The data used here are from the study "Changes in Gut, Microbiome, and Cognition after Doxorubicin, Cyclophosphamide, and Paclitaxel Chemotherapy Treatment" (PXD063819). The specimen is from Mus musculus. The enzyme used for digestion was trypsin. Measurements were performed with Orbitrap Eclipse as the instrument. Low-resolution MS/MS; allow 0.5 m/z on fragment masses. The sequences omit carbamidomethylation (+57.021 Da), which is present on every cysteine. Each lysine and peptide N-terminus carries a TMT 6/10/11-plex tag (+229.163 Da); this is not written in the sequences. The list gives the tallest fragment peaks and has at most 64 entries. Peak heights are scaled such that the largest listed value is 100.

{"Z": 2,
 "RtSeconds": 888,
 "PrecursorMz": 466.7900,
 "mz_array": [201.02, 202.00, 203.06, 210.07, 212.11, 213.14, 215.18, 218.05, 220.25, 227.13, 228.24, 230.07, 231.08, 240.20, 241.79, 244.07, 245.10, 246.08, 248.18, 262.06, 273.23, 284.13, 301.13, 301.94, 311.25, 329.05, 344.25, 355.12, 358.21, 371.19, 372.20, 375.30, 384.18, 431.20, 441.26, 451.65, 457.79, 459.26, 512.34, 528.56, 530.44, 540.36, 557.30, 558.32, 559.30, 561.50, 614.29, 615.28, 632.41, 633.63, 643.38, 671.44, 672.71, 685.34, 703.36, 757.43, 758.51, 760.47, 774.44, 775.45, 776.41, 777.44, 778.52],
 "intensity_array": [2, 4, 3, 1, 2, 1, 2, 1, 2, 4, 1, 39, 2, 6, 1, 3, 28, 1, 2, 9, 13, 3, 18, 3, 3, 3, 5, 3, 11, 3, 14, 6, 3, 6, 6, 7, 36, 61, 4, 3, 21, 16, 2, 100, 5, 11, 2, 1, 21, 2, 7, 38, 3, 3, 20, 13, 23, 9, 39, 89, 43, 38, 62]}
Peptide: AASVISR
Estimated confidence: 98%
Chemical formula: C37[13C]4H74N11[15N]O12 | Calculated mass: 931.5654 Da | Bonds covered: 6 of 6 | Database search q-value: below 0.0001 | Observed mass: 931.565 Da | Residues whose order the peaks leave open: none
What each peak is: y2-H2O = 244.07, y2-NH3 = 245.10, y2 = 262.06, a1 = 273.23, b1 = 301.13, a2 = 344.25, y3-NH3 = 358.21, b2 = 372.20, y3 = 375.30, a3 = 431.20, b3-H2O = 441.26, precursor-H2O++ = 457.79, b3 = 459.26, b4-H2O = 540.36, b4 = 558.32, b4 isotope = 559.30, y5 = 561.50, y6-H2O = 614.29, y6 = 632.41, a5 = 643.38, b5 = 671.44, b6 = 758.51